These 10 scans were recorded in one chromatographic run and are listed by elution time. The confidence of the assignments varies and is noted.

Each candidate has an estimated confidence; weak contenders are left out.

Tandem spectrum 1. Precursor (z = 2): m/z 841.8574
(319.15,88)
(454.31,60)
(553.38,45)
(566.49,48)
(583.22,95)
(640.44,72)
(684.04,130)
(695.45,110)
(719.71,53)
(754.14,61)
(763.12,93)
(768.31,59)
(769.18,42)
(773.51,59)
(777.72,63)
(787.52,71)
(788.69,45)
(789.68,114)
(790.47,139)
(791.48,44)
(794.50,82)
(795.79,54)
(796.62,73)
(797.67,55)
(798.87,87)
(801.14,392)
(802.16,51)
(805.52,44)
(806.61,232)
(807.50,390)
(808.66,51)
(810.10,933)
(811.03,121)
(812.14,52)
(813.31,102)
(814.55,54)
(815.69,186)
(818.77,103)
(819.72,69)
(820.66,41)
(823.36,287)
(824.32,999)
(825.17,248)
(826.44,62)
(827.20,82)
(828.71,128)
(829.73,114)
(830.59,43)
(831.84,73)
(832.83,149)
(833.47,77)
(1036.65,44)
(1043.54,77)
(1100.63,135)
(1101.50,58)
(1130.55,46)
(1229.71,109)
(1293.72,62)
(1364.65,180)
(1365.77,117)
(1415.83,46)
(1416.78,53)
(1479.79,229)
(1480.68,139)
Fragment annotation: y15^2 = 806.61, b14 = 1479.79, b13 = 1364.65, parent-H2O^2 = 832.83, b14 M+1 = 1480.68, y10 = 1100.63, y12^2 = 684.04, b13 M+1 = 1365.77, y11 = 1229.71, b6 = 583.22, y14^2 = 763.12, y3 = 319.15, b8 = 787.52, b12 = 1293.72, b5 = 454.31, y7 = 768.31, y10 M+1 = 1101.50, y13^2 = 719.71, b11 = 1130.55, b8 M+1 = 788.69, y5 = 553.38
Call: ASSAHEGM(+15.99)QQSYAN(+0.98)GK, 0.98
Modified residues: oxidation on M8 and deamidation on N14
Matched intensity: 27%
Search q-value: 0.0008
Source protein: 2,3-bisphosphoglycerate-independent phosphoglycerate mutase (gpmI, A0A1M5QFC0)

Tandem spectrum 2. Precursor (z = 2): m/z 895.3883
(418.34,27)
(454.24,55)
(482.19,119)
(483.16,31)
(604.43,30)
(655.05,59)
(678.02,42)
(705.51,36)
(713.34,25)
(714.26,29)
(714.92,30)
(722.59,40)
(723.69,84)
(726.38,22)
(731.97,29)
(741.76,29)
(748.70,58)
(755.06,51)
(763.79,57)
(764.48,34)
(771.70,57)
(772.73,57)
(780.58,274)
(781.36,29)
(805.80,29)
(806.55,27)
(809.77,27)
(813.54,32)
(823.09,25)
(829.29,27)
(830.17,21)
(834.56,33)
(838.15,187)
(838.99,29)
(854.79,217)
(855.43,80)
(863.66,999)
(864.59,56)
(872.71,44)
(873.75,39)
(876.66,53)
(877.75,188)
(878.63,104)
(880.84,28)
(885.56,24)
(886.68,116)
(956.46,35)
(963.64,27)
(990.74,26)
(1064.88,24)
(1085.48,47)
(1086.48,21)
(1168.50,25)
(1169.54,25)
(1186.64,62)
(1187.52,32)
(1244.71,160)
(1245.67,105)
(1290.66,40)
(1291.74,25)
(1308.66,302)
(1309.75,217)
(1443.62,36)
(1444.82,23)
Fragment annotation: y11 = 1308.66, y13^2 = 780.58, y11 M+1 = 1309.75, y14^2 = 838.15, b4 = 482.19, parent-H2O^2 = 886.68, y12^2 = 723.69, b10 = 1186.64, a4 = 454.24, b9 = 1085.48, y11-H2O = 1290.66, y6 = 705.51, b12 = 1443.62, b8 = 956.46, y7 = 834.56, b10 M+1 = 1187.52, b4 M+1 = 483.16, y5 = 604.43, y8 = 963.64, y4 = 418.34, b10-H2O = 1168.50, b12 M+1 = 1444.82, b6 = 726.38, b9 M+1 = 1086.48
Call: N(+0.98)DNHPM(+15.99)TEETWATVK, 0.55; or NDN(+0.98)HPM(+15.99)TEETWATVK, 0.40
Source protein: Phosphoenolpyruvate carboxykinase (ATP) (pckA, A0A1M6AEM9)

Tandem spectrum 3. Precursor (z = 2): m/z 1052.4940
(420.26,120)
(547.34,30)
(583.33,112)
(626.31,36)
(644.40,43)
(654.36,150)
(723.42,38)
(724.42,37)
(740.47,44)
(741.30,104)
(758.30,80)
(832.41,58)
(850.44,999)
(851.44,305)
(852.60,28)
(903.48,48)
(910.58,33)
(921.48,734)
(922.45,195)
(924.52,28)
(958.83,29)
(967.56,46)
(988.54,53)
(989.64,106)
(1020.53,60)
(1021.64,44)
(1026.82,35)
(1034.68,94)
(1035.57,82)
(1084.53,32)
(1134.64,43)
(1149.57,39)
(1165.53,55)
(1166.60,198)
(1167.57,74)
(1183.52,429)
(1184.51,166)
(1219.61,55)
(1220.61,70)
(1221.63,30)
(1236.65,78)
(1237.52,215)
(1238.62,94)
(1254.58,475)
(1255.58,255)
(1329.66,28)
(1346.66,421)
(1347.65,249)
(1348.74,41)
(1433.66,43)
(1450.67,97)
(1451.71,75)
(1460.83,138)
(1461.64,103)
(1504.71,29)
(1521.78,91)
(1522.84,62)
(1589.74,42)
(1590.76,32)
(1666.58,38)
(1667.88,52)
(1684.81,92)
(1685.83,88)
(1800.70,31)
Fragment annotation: y8 = 850.44, y9 = 921.48, b12 = 1254.58, b11 = 1183.52, y13 = 1346.66, y8 M+1 = 851.44, b12 M+1 = 1255.58, y13 M+1 = 1347.65, b12-NH3 = 1237.52, b11-NH3 = 1166.60, y9 M+1 = 922.45, b11 M+1 = 1184.51, y6 = 654.36, y14 = 1460.83, y4 = 420.26, y5 = 583.33, b7-NH3 = 741.30, y14 M+1 = 1461.64, b14 = 1450.67, b12-NH3 M+1 = 1238.62, b16 = 1684.81, b15 = 1521.78, b16 M+1 = 1685.83, b7 = 758.30, b12-H2O = 1236.65, b14 M+1 = 1451.71, b11-NH3 M+1 = 1167.57, b15 M+1 = 1522.84, y10 = 1020.53, y8-H2O = 832.41, b11-H2O = 1165.53, b16-NH3 = 1667.88, y9-H2O = 903.48, y18^2 = 967.56, y10 M+1 = 1021.64, b7-H2O = 740.47, b6 = 644.40, y11 = 1134.64, b14-NH3 = 1433.66, y15 = 1589.74, b6-H2O = 626.31, y17^2 = 910.58, b10 = 1084.53, y15 M+1 = 1590.76, b15-NH3 = 1504.71, y13-NH3 = 1329.66
Call: AVNTEENPDNVAPVAYN(+0.98)GTK, 0.95
Modified residues: deamidation on N17
Matched intensity: 89%
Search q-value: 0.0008
Source protein: non-reducing end alpha-L-arabinofuranosidase (SAMN02745229_03265, A0A1M6C3N9)

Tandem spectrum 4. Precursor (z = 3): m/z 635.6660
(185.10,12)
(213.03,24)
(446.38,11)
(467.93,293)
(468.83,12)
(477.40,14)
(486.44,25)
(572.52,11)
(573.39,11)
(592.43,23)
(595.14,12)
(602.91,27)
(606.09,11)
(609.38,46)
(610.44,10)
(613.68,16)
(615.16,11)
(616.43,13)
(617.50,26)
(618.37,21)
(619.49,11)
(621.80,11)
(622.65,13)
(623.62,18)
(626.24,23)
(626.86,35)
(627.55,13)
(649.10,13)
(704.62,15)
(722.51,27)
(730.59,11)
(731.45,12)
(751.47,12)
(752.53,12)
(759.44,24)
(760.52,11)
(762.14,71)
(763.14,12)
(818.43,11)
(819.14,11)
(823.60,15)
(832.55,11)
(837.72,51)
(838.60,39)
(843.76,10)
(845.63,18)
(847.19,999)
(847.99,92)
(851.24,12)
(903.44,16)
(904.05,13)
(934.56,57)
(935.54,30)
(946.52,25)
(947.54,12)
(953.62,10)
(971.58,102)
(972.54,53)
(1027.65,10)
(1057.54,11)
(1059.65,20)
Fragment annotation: y15^2 = 847.19, y8^2 = 467.93, b9 = 971.58, y13^2 = 762.14, y8 = 934.56, b9 M+1 = 972.54, y8 M+1 = 935.54, y16^3 = 602.91, y6 = 722.51, b9^2 = 486.44, b2 = 213.03
Call: VIGLDKESEPDIYN(+0.98)AIK, 0.95
Modified residues: deamidation on N14
Matched intensity: 66%
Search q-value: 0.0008

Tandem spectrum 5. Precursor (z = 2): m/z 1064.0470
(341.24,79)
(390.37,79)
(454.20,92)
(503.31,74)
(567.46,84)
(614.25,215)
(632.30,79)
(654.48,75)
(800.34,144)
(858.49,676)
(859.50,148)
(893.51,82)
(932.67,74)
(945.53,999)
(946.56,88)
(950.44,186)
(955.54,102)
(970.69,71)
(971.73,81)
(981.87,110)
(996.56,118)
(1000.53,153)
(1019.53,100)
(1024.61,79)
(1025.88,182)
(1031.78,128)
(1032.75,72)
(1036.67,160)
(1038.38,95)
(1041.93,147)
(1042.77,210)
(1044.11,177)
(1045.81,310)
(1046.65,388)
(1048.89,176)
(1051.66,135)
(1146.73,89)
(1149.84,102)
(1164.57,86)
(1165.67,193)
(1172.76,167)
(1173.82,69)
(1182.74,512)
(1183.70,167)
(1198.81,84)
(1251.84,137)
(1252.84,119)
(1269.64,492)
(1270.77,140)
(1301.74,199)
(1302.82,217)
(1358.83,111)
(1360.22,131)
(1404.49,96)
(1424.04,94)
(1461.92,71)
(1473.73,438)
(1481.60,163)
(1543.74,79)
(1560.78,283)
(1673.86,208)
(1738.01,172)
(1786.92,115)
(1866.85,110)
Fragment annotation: y8 = 945.53, y7 = 858.49, b11 = 1182.74, b12 = 1269.64, y13 = 1473.73, y14 = 1560.78, y15 = 1673.86, y11 = 1301.74, b11-NH3 = 1165.67, b16 = 1738.01, y10 = 1172.76, b11 M+1 = 1183.70, y7 M+1 = 859.50, b12 M+1 = 1270.77, b10-H2O = 1051.66, y16 = 1786.92, y12 = 1358.83, b9 = 955.54, y8 M+1 = 946.56, b5 = 567.46, y5 = 632.30, y14-NH3 = 1543.74, y3 = 390.37, b3 = 341.24, b6 = 654.48, y4 = 503.31, y10 M+1 = 1173.82
Call: NLIILSN(+0.98)GENISPEEIENK, 0.98
Modified residues: deamidation on N7
Matched intensity: 54%
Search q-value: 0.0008

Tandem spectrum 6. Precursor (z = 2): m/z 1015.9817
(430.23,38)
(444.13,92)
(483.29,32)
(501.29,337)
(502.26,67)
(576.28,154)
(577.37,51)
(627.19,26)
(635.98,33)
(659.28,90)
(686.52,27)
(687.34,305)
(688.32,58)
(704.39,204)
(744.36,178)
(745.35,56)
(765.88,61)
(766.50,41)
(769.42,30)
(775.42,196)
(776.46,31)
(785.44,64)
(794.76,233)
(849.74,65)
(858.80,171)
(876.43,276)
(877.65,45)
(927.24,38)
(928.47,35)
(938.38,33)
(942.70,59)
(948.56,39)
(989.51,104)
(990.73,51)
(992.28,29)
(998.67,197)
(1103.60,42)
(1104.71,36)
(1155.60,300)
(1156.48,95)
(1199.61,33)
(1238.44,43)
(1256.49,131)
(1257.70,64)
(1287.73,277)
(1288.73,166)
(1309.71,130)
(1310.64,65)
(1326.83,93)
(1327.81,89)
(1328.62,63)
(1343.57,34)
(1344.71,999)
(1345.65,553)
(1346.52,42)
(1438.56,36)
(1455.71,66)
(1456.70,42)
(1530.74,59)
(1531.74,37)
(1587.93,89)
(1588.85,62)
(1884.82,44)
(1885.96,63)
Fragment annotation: y14 = 1344.71, y14 M+1 = 1345.65, b5 = 501.29, b6 = 687.34, b11 = 1155.60, y13 = 1287.73, y9 = 876.43, y16^2 = 794.76, y7 = 704.39, y8 = 775.42, b7 = 744.36, y17^2 = 858.80, y13 M+1 = 1288.73, y6 = 576.28, b12 = 1256.49, b13-H2O = 1309.71, y10 = 989.51, b11 M+1 = 1156.48, b4 = 444.13, a6 = 659.28, y16 = 1587.93, b14 = 1455.71, y16-H2O^2 = 785.44, b19 M+1 = 1885.96, y16 M+1 = 1588.85, y15^2 = 765.88, y19^2 = 942.70, y15 = 1530.74, b6 M+1 = 688.32, b7 M+1 = 745.35, y6 M+1 = 577.37, b19 = 1884.82, b14 M+1 = 1456.70, y11 = 1103.60, y15 M+1 = 1531.74, y11 M+1 = 1104.71, b9 = 928.47, b5-H2O = 483.29, y8 M+1 = 776.46, y7-H2O = 686.52
Call: FN(-17.03)AQGWGPSNLTAQGDSAVK, 0.55; or FNAQ(-17.03)GWGPSNLTAQGDSAVK, 0.20

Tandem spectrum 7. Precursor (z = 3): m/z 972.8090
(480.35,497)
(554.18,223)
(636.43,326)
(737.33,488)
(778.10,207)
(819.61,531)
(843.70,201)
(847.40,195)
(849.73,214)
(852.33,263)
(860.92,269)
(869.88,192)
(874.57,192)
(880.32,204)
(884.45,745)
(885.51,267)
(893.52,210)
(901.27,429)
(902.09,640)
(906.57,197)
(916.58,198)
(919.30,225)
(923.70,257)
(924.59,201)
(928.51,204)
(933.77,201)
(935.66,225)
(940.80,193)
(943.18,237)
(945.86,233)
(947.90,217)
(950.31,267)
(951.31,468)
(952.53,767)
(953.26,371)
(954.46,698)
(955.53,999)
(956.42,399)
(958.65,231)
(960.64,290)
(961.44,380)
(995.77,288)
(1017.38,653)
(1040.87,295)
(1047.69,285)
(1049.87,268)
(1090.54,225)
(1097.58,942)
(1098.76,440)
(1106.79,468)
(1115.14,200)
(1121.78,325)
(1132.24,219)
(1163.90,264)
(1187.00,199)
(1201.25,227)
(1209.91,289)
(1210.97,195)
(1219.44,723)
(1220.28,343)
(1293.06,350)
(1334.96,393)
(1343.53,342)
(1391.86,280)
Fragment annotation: y10 = 1097.58, y8 = 884.45, b23^2 = 1219.44, b19^2 = 1017.38, y4 = 480.35, y7 = 737.33, y10 M+1 = 1098.76, b24^2 = 1293.06, b25^2 = 1343.53, y6 = 636.43, b10 = 1047.69, b16^2 = 860.92, y19^2 = 1049.87, y8 M+1 = 885.51, y21^2 = 1163.90, b18-H2O^2 = 958.65, y17^2 = 935.66, b20^2 = 1090.54, b21-H2O^2 = 1132.24, y23^3 = 849.73
Call: AGLEGYEVGK(+43.01)NTELDTVNVM(+15.99)TGVFTGR, 0.80

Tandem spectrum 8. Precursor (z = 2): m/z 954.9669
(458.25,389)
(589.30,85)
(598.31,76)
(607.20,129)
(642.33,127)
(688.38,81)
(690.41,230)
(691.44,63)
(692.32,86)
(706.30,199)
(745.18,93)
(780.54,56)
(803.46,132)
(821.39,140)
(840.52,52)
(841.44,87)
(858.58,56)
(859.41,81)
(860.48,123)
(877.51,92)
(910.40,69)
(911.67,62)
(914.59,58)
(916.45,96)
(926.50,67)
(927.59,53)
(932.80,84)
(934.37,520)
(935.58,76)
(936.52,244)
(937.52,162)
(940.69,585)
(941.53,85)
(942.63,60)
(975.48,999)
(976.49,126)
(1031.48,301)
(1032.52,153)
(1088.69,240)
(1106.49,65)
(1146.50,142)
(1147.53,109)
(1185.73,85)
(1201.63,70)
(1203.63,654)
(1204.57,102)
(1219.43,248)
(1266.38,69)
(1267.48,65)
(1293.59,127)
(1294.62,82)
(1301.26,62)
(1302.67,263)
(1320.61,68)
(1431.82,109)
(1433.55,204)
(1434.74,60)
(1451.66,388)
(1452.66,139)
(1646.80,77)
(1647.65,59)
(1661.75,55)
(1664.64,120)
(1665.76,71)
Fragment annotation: y9 = 975.48, y11 = 1203.63, b8 = 934.37, y4 = 458.25, b13 = 1451.66, b9-H2O = 1031.48, y12 = 1302.67, b11 = 1219.43, y10 = 1088.69, y6 = 690.41, b13-H2O = 1433.55, b6 = 706.30, b9-H2O M+1 = 1032.52, b7 = 821.39, b13 M+1 = 1452.66, y7 = 803.46, b5 = 607.20, y9 M+1 = 976.49, y8 = 860.48, y13 = 1431.82, y11 M+1 = 1204.57, b8-H2O = 916.45, y5 = 589.30, b6-H2O = 688.38, b11-H2O = 1201.63, b12 = 1320.61, b10 = 1106.49, y6 M+1 = 691.44, y14^2 = 780.54, b15 = 1661.75
Call: DSFQEVDIN(+0.98)GITMPITK, 0.99
Modified residues: deamidation on N9
Matched intensity: 65%
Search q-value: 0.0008
Source protein: Acetolactate synthase (SAMN02745229_00035, A0A1M5PNS0)

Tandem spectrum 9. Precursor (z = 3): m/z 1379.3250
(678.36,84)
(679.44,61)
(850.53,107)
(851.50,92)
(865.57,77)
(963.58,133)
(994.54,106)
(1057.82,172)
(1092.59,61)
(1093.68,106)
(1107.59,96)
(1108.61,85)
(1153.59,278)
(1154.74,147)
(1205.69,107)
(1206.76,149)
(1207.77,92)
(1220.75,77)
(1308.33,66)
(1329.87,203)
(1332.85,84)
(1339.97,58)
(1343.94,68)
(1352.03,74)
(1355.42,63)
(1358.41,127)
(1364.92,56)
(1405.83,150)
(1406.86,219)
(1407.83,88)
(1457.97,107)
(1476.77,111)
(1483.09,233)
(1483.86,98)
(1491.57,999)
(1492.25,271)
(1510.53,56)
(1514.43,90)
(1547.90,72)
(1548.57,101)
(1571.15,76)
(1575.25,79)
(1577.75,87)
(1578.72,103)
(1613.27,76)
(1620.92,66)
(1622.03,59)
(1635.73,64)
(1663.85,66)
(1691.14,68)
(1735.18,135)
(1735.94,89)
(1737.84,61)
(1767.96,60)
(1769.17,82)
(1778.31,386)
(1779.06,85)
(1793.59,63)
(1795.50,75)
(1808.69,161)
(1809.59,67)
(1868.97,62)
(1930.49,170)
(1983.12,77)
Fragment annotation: y25^2 = 1491.57, y30^2 = 1778.31, b10 = 1153.59, y11 = 1406.86, y17^2 = 1057.82, b33^2 = 1930.49, b10 M+1 = 1154.74, b13 = 1476.77, y8 = 994.54, y13 M+1 = 1578.72, y26^2 = 1548.57, y9 = 1107.59, y11 M+1 = 1407.83, y13 = 1577.75, y9 M+1 = 1108.61, y10 = 1220.75, y7 = 865.57, b23^2 = 1308.33, b28^2 = 1635.73
Call: YGEVMPDTFIPLLEN(+0.98)DSVFFELGNWILEQAFNETR at M+1, 0.70; or YGEVMPDTFIPLLENDSVFFELGN(+0.98)WILEQAFNETR at M+1, 0.20
Source protein: Diguanylate cyclase (GGDEF) domain-containing protein (SAMN02745229_02668, A0A1M5ZTX6)

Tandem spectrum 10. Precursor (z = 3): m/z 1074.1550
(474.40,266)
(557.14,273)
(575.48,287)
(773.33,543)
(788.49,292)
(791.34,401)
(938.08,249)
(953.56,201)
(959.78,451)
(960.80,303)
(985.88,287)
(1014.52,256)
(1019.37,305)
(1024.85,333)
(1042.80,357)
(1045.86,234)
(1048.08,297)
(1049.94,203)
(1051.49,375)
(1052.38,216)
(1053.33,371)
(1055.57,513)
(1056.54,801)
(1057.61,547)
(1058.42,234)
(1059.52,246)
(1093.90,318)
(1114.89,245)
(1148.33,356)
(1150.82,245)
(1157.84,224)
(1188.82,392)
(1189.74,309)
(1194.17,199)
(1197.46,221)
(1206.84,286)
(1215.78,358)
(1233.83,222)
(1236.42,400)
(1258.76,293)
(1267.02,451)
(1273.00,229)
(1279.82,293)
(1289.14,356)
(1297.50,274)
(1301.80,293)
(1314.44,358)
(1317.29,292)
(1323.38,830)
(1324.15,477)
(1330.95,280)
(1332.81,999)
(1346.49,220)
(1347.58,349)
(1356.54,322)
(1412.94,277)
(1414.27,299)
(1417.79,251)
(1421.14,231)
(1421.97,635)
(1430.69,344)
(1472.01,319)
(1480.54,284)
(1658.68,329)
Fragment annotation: y23^2 = 1332.81, b22^2 = 1323.38, y14^2 or b6-H2O = 773.33, y9 or b15^2 = 959.78, b21^2 = 1267.02, b6 = 791.34, y21^2 = 1215.78, y22^2 = 1289.14, b24^2 = 1430.69, y25^2 = 1472.01, y18^2 = 1019.37, y24^2 = 1414.27, y5 = 575.48, y21-H2O^2 = 1206.84, b4 = 557.14, y4 = 474.40, y13 = 1417.79, y17^2 = 938.08, b10 = 1346.49
Call: DYDYSFNYDYDTLQDLDN(+0.98)GDVITITIK, 0.75; or DYDYSFN(+0.98)YDYDTLQDLDNGDVITITIK, 0.10; or DYDYSFNYDYDTLQ(+0.98)DLDNGDVITITIK, 0.10
Source protein: Zinc-ribbon domain-containing protein (SAMN02745229_03081, A0A1M6B3I8)

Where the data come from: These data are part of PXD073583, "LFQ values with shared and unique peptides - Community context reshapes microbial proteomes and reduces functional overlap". Cell pellets sonicated, proteins separated by SDS-PAGE with in-gel digestion, or S-Trap plus basic pH reversed-phase fractionation for pairwise pellets; supernatants enriched with StrataClean beads then gel. C18 nanoLC, CID data-dependent MS/MS on LTQ Orbitrap, Velos Pro or Elite. The sample: medium: YCFA medium. Cleavage enzyme: trypsin. The method of fragmentation was CID. Fragment masses are of low resolution, good to about 0.5 m/z.